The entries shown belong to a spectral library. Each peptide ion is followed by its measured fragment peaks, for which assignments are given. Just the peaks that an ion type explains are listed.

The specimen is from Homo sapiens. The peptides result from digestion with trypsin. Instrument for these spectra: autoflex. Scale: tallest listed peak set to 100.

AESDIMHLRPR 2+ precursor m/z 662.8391
#1 385.134;7 b4-H2O
#2 403.148;7 b4
#3 405.224;17 y6++
#4 453.255;7 y7-NH3++
#5 461.777;35 y7++
#6 498.214;6 b5-H2O
#7 541.355;6 y4
#8 554.298;7 y9-NH3++
#9 562.799;39 y9++
#10 567.284;7 b10-NH3++
#11 647.267;7 b6
#12 653.838;6 p-H2O++
#13 654.328;100 p-NH3++
#14 678.418;6 y5
#15 756.334;5 a7
#16 784.330;24 b7
#17 792.417;13 y6-NH3
#18 809.451;11 y6
#19 1124.589;14 y9
ID confidence: firm, 99%

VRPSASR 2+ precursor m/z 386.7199
#1 239.153;7 b2-NH3
#2 256.176;7 b2
#3 259.135;4 y5++
#4 262.154;4 y2
#5 343.161;6 internal-PSAS
#6 420.217;6 y4
#7 422.255;2 b4-H2O
#8 440.260;3 b4
#9 483.306;5 a5
#10 493.292;2 b5-H2O
#11 499.257;14 y5-H2O
#12 500.241;8 y5-NH3
#13 511.298;11 b5
#14 517.270;100 y5
#15 570.333;7 a6
#16 598.332;9 b6
#17 656.345;16 y6-NH3
ID confidence: good, 90%